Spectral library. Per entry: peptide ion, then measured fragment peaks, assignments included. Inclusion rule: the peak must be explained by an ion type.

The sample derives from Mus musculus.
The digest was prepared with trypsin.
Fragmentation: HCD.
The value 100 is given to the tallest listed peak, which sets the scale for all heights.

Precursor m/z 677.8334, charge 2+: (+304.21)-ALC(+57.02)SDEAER
{158.092, 11} <y1-NH3>
{175.119, 100} <y1>
{305.214, 15} <tag ion>
{348.255, 7} <a1>
{358.171, 11} <y3-NH3>
{363.096, 8} <internal C(+57.02)SD>
{375.198, 39} <y3>
{376.251, 31} <b1>
{486.229, 13} <y4-H2O>
{489.335, 19} <b2>
{504.241, 100} <y4>
{649.365, 23} <b3>
{669.326, 6} <parent-NH3^2>
{706.302, 11} <y6>
{736.394, 8} <b4>
{849.302, 7} <y7-NH3>
{851.424, 70} <b5>
{866.328, 16} <y7>
{979.415, 27} <y8>
{980.468, 33} <b6>
{1051.499, 25} <b7>
{1180.545, 27} <b8>
Estimated confidence: 99%